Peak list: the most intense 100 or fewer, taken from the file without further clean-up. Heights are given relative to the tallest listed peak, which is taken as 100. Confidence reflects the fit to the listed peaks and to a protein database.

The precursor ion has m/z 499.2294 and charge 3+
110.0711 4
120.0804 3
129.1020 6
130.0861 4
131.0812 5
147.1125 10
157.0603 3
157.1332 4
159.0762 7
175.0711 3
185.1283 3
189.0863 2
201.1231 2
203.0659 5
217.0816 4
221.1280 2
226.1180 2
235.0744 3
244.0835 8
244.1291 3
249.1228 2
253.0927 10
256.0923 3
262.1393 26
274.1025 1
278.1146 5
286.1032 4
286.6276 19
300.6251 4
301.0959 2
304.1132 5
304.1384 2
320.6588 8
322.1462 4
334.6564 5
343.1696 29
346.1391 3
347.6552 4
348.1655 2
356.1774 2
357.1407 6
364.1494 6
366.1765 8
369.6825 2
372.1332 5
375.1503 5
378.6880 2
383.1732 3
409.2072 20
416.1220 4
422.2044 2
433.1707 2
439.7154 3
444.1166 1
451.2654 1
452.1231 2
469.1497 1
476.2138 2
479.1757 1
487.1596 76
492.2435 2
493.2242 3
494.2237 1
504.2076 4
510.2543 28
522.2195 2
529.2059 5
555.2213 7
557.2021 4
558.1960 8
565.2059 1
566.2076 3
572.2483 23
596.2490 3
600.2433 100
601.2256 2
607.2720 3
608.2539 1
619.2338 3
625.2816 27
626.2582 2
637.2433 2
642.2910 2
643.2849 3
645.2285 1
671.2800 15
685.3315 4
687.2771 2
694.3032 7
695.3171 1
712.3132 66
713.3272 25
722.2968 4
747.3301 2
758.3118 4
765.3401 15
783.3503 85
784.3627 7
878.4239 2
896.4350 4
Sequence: AM(+31.99)HDIIASDTFDK (90%)
Mass error: +0.2 ppm
Species: Escherichia coli
Precursor neutral mass: 1494.666 Da
Order not fixed by the main ion series: A1-M2
Labelled peaks:
600.2433: b5
783.3503: y7
487.1596: b4
712.3132: y6
510.2543: y4
625.2816: y5
262.1393: y2
713.3272: b6
572.2483: a5
409.2072: y3
765.3401: y7-H2O
253.0927: int HD
147.1125: y1
244.0835: b4 2+
366.1765: int HDI
694.3032: y6-H2O
159.0762: int AS
129.1020: y1-H2O
364.1494: int DTF
203.0659: int SD
375.1503: int ASDT
131.0812: int AS-CO
304.1132: int SDT
529.2059: int M(+31.99)HDI
372.1332: b3
157.1332: int IA-CO
217.0816: int DT
416.1220: int M(+31.99)HD
110.0711: Imm-H
286.1032: int SDT-H2O
300.6251: b5 2+
347.6552: y6-H2O 2+
130.0861: y1-NH3
685.3315: a6
896.4350: y8
346.1391: int DTF-H2O
235.0744: b2
607.2720: y5-H2O
185.1283: int IA
256.0923: int ASD-H2O
244.1291: y2-H2O
120.0804: Imm-F
383.1732: y7-H2O 2+
175.0711: int SD-CO
493.2242: parent-H2O 3+
439.7154: y8-H2O 2+
492.2435: y4-H2O
189.0863: int DT-CO
249.1228: int TF
221.1280: int TF-CO
301.0959: int M(+31.99)H
304.1384: y5-H2O 2+
878.4239: y8-H2O
348.1655: b6-H2O 2+
479.1757: int DTFD
469.1497: b4-H2O
274.1025: int ASD
608.2539: y5-NH3
695.3171: b6-H2O

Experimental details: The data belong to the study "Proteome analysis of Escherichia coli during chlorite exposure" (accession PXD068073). Species of origin: Escherichia coli. The peptides come from proteins digested with trypsin. These spectra were measured on Orbitrap Astral.